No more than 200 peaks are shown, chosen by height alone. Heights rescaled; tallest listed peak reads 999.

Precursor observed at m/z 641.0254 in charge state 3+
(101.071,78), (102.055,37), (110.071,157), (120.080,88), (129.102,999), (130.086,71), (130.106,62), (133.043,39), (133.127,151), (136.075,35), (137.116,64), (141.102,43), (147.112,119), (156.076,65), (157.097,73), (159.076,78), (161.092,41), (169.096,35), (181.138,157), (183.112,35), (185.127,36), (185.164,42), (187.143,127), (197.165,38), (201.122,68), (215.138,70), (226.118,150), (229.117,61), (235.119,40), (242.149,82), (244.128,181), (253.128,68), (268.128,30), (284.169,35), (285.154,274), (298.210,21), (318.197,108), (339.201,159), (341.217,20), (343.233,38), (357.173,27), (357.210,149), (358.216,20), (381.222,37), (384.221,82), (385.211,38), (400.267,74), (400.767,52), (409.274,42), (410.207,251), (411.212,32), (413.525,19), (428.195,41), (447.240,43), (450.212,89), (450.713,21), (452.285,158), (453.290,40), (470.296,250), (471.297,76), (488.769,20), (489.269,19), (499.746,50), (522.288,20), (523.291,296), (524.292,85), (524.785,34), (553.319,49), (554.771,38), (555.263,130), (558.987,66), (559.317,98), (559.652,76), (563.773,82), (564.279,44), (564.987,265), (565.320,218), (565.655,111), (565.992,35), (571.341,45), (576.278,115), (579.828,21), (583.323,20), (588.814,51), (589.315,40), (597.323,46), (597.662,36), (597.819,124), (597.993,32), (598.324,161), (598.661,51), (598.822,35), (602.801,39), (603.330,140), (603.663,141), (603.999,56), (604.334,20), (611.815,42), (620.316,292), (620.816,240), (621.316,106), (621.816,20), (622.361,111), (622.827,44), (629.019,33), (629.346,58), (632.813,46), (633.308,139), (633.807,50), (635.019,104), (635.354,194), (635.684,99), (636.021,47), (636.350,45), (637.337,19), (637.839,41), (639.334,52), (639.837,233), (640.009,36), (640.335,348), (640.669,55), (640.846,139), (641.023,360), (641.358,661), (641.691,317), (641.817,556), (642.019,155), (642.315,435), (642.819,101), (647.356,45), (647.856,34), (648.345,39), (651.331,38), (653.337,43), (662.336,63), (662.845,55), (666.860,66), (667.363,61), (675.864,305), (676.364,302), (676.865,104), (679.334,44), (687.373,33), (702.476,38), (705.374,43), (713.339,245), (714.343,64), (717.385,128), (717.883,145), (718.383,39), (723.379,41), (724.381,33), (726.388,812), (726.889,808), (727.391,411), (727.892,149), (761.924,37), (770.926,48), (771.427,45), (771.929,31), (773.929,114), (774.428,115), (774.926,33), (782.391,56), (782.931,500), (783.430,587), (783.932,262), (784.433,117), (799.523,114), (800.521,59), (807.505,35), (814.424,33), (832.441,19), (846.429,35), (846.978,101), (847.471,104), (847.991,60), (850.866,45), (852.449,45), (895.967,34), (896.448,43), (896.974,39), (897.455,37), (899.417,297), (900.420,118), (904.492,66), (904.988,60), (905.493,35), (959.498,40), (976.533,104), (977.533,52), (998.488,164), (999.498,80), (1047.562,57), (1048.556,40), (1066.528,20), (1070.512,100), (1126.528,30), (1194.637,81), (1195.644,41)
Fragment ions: y1 at 147.112; y2 at 284.169; y3 at 381.222; y7 at 723.379; y9 at 976.533; y9^2 at 488.769; y10 at 1047.562; y11 at 1194.637; y11^2 at 597.819; y12^2 at 647.356; y13^2 at 675.864; y14^2 at 726.388; y15^2 at 782.931; y15^3 at 522.288; y16^2 at 846.978; y16^3 at 564.987; y17^2 at 904.492; y17^3 at 603.330; b2 at 229.117; b3 at 357.210; b4 at 470.296; b5 at 571.341; b15^2 at 770.926; y1-18 at 129.102; y1-17 at 130.086; y7-18 at 705.374; y9-17 at 959.498; y11-18^2 at 588.814; y13-18^2 at 666.860; y14-18^2 at 717.385; y14-17^2 at 717.883; y15-18^2 at 773.929; y17-17^2 at 895.967; b3-18 at 339.201; b4-18 at 452.285; b15-18^2 at 761.924; a2 at 201.122; precursor-18^3 at 635.019; precursor-17^3 at 635.354; precursor^3 at 641.023; int(KLT) at 343.233; Imm-H at 110.071; Imm-F at 120.080; y1-18 13C at 130.106; b3 13C at 358.216; b4-18 13C at 453.290; b4 13C at 471.297; y9^2 13C at 489.269; y16^3 13C at 565.320; y16^3 13C2 at 565.655; y16^3 13C3 at 565.992; y11-18^2 13C at 589.315; y11^2 13C at 598.324; y11^2 13C2 at 598.822; y17^3 13C at 603.663; y17^3 13C2 at 603.999; y17^3 13C3 at 604.334; precursor-17^3 13C at 635.684; precursor-17^3 13C2 at 636.021; precursor^3 13C at 641.358; precursor^3 13C2 at 641.691; y12^2 13C at 647.856; y13-18^2 13C at 667.363; y13^2 13C at 676.364; y13^2 13C2 at 676.865; y14-17^2 13C at 718.383; y7 13C at 724.381; y14^2 13C at 726.889; y14^2 13C2 at 727.391; y14^2 13C3 at 727.892; b15^2 13C at 771.427; b15^2 13C2 at 771.929; y15-18^2 13C at 774.428; y15-18^2 13C2 at 774.926; y15^2 13C at 783.430; y15^2 13C2 at 783.932; y15^2 13C3 at 784.433; y17^2 13C at 904.988; y17^2 13C2 at 905.493; y9 13C at 977.533; y11 13C at 1195.644
Best match: LDKLTGVFAPRPSTGPHK (prob. 0.99)
Modifications: none; Theoretical neutral mass: 1920.0581 Da; Share of listed intensity explained: 54%; Precursor neutral mass: 1920.054 Da

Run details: The sample analysed here came from Homo sapiens. The sample: extract: whole proteome; method: triplex SILAC (light/medium/heavy), basic reversed-phase fractionation, Q Exactive; silac mix: light lenalidomide 1 uM, medium lenalidomide 10 uM, heavy DMSO; fraction: 20. MS2 fragmentation method: HCD.